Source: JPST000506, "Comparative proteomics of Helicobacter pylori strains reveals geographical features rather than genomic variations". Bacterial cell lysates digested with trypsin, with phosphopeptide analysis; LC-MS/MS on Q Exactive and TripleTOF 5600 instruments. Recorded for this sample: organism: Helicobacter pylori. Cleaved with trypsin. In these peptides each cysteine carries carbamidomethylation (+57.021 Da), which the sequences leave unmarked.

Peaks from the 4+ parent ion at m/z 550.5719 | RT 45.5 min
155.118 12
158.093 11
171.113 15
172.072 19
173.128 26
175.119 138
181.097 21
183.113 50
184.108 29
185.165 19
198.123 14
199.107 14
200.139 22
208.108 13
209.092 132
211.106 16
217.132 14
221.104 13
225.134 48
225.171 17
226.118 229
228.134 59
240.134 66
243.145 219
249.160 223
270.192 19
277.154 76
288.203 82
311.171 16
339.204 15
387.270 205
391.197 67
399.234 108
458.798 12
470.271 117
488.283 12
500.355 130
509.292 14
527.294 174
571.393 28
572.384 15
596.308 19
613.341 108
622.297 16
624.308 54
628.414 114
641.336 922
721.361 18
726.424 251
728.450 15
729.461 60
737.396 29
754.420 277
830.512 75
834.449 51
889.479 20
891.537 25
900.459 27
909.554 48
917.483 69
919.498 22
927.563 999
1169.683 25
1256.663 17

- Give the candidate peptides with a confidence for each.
  1. RIEAGNIYINKPTTGAIVLR - secure, 99%

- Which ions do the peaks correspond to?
  158.093: y1-NH3, 171.113: internal-PT-CO, 172.072: internal-GN, 175.119: y1, 181.097: internal-PT-H2O, 199.107: internal-PT, 200.139: internal-NI-CO, 228.134: internal-NI, 243.145: internal-NK, 249.160: internal-IY-CO, 270.192: b2, 277.154: internal-IY, 288.203: y2, 387.270: y3, 391.197: internal-NIY, 399.234: b3, 470.271: b4, 500.355: y4, 527.294: b5, 571.393: y5, 613.341: a6, 624.308: b6-NH3, 628.414: y6, 641.336: b6, 726.424: a7, 729.461: y7, 737.396: b7-NH3, 754.420: b7, 830.512: y8, 900.459: b8-NH3, 909.554: y9-H2O, 917.483: b8, 927.563: y9

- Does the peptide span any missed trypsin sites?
  Yes; the enzyme missed 1, after R1.